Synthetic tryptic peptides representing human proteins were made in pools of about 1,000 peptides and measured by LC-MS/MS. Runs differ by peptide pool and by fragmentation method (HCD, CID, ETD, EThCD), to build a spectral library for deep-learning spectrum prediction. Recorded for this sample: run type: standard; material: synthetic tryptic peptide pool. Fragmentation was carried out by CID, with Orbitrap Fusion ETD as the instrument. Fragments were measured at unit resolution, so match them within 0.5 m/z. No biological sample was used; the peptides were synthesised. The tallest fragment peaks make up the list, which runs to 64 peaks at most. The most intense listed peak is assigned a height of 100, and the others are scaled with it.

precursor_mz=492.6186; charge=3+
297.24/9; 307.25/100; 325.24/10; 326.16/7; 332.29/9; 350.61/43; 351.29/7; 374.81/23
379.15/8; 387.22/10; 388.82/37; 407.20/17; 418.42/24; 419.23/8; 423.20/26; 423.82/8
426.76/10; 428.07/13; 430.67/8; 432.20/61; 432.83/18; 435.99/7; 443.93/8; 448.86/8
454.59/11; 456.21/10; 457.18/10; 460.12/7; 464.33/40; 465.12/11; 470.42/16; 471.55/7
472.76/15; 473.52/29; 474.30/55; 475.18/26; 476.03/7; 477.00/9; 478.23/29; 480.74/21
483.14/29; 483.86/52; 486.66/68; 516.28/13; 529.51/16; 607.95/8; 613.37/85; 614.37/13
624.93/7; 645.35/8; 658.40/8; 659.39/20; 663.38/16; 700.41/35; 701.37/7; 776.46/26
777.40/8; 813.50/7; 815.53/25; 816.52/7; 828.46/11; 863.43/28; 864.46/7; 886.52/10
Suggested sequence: PAHLPFLSPEVLR (confidence 99%)
Chemical formula: C70H110N18O17; Calculated monoisotopic mass: 1474.8296 Da; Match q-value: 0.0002; Peptide ends: one end was not made by the enzyme; Stretches of unproven order: P1-L4, P5-F6, P9-E10, V11-R13
Peak labels: 307.25: y5 2+ | 613.37: y5 | 486.66: precursor-H2O 3+ | 432.20: b8 2+ | 350.61: y6 2+ | 388.82: b7 2+ | 700.41: y6 | 863.43: b8 | 776.46: b7 | 480.74: y8 2+ or b9 2+ | 407.20: y7 2+ | 663.38: b6 | 529.51: y9 2+ | 516.28: y4 or b5 | 614.37: y5 isotope | 387.22: y3 | 332.29: b6 2+ | 645.35: b6-H2O or y11-H2O 2+ | 777.40: b7 isotope | 813.50: y7 | 701.37: y6 isotope | 864.46: b8 isotope